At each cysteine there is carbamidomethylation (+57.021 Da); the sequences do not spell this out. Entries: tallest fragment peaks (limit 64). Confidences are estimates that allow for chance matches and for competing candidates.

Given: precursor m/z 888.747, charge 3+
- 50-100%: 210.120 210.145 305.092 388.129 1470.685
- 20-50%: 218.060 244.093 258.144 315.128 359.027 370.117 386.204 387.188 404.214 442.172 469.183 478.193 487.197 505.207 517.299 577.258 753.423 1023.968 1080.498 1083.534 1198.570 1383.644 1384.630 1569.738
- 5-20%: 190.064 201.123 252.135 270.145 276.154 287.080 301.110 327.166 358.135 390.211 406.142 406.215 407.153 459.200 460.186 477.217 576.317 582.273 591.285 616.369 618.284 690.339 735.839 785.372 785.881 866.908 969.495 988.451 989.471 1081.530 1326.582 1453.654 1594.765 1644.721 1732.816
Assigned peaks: 276.154 = y(2)+, 404.214 = y(3)+, 517.299 = y(4)+, 616.369 = y(5)+, 753.423 = y(6)+, 969.495 = y(8)+, 1083.534 = y(9)+, 1198.570 = y(10)+, 1383.644 = y(12)+, 1470.685 = y(13)+, 735.839 = y(13)++, 1569.738 = y(14)+, 785.372 = y(14)++, 1732.816 = y(15)+, 866.908 = y(15)++, 988.451 = y(17)++, 1023.968 = y(18)++, 1080.498 = y(19)++, 218.060 = b(2)+, 305.092 = b(3)+, 406.142 = b(4)+, 505.207 = b(5)+, 618.284 = b(6)+, 258.144 = y(2)-H2O+, 386.204 = y(3)-H2O+, 387.188 = y(3)-NH3+, 591.285 = y(10)-NH3++, 1453.654 = y(13)-NH3+, 287.080 = b(3)-H2O+, 388.129 = b(4)-H2O+, 487.197 = b(5)-H2O+, 190.064 = a(2)+, 477.217 = a(5)+, 201.123 = internal TV, 244.093 = internal DQ, 301.110 = internal GQD, 315.128 = internal ADQ, 358.135 = internal QDN, 407.153 = internal DQY, 478.193 = internal ADQY, 785.881 = y(14)++ 13C, 1384.630 = y(12)+ 13C
Match: CGSTVIADQYVSGQDNSEHVIQEK
Confidence: 99%
Not ruled out: n/a
Mods: only the fixed ones
Chemical formula: C110H174N32O43S
Share of listed intensity explained: 69%
Precursor neutral mass: 2663.219 Da
Residues the ladder does not order: C1-G2, D8-Q9, G13-Q14, S17-E18, E23-K24

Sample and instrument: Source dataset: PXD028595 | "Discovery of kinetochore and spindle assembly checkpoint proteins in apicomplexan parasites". Sample organism: Plasmodium berghei anka. Experimental condition: strain: ANKA; extract: immunoprecipitation (on-bead digest). Source instrument: Q Exactive HF.